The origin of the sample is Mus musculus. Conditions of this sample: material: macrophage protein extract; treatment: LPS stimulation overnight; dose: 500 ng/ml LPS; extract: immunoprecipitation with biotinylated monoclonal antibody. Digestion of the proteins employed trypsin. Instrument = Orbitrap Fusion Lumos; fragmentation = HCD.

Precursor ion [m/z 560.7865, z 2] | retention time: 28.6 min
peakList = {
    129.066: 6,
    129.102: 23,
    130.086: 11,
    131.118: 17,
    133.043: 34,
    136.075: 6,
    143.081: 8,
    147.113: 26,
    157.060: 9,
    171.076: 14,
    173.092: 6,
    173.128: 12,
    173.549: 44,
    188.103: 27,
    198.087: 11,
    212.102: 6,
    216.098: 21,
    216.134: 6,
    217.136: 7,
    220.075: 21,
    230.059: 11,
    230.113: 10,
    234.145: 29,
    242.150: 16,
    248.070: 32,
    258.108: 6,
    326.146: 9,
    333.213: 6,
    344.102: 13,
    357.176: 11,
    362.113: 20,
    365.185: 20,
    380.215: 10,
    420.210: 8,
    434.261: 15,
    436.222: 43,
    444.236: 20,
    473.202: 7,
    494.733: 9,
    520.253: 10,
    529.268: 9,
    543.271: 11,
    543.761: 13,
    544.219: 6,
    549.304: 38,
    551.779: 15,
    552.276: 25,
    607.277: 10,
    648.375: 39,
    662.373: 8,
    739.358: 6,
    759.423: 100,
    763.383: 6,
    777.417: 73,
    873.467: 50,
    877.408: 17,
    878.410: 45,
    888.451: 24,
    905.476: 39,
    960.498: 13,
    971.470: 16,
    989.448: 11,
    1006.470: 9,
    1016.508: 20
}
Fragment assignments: 129.10 [y1-H2O]; 130.09 [y1-NH3]; 147.11 [y1]; 188.10 [a2]; 198.09 [b2-H2O]; 212.10 [internal TQ-H2O]; 216.10 [b2]; 216.13 [y2-H2O]; 230.11 [internal TQ]; 234.15 [y2]; 258.11 [internal QE]; 326.15 [b3-H2O]; 357.18 [internal QEV]; 365.19 [y3]; 436.22 [y4]; 444.24 [y8-H2O^2+]; 473.20 [b4]; 549.30 [y5]; 551.78 [parent-H2O^2+]; 552.28 [parent-NH3^2+]; 648.38 [y6]; 739.36 [b7-NH3]; 777.42 [y7]; 888.45 [y8-NH3]; 905.48 [y8]
ID: NTQEVIAMSK
Estimated confidence: high
PTMs: none
Calculated monoisotopic mass: 1119.5594 Da
Precursor mass error: -0.9 ppm
Intensity explained: 45%
Bond coverage: 8 of 9
Source protein: Interferon-induced very large GTPase 1 (Gvin1, Q80SU7)
Organism: Mus musculus
Neutral mass: 1119.558 Da
Residues the ladder does not order: N1-T2
Probably co-isolated: C[+57.0215]SNPLDTSVK, 2+, precursor 560.77. Ions: 248.07 [b2]; 333.21 [y3]; 362.11 [b3]; 434.26 [y4]; 662.37 [y6]; 759.42 [y7]; 873.47 [y8]; 960.50 [y9]